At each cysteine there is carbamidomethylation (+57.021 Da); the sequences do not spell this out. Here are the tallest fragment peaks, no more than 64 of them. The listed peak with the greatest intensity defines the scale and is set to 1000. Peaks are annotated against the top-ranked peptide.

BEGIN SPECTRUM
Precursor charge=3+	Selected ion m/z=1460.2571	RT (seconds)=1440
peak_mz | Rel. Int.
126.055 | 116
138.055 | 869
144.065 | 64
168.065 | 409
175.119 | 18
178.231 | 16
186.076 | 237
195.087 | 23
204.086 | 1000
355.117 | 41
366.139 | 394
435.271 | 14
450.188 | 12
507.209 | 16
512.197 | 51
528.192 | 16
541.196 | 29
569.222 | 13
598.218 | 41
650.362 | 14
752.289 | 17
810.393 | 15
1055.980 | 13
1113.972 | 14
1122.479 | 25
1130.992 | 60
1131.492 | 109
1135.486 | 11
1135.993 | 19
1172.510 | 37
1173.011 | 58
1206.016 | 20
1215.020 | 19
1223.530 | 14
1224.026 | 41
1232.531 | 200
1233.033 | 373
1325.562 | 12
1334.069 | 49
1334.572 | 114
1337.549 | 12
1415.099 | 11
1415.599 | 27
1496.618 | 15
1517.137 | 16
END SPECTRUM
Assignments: 138.055 oxonium HexNAc fragment; 144.065 oxonium HexNAc fragment; 168.065 oxonium HexNAc-2H2O; 175.119 y1; 186.076 oxonium HexNAc-H2O; 195.087 b2; 204.086 oxonium HexNAc; 355.117 b3; 366.139 oxonium HexHexNAc; 435.271 y3; 512.197 oxonium HexHexNAcFuc; 528.192 oxonium Hex2HexNAc; 541.196 b4; 598.218 b5; 650.362 y5; 752.289 b7; 810.393 y6; 1130.992 Y0^2; 1131.492 Y0^2 iso1; 1232.531 Y1^2; 1233.033 Y1^2 iso1; 1334.069 Y2^2; 1334.572 Y2^2 iso1; 1337.549 b12; 1415.099 Y3^2; 1415.599 Y3^2 iso1
Plausible peptides:
1. GHCWGPGPTQCVNCSQFLR carrying about 2118 Da of N-glycan of unsettled composition 0.90
Neutral mass: 4377.749 Da

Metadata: Derived from Homo sapiens. Sample details: material: ErbB2 immunoprecipitate, gel band. Digestion of the proteins employed trypsin. Instrument = Orbitrap Fusion; fragmentation = HCD.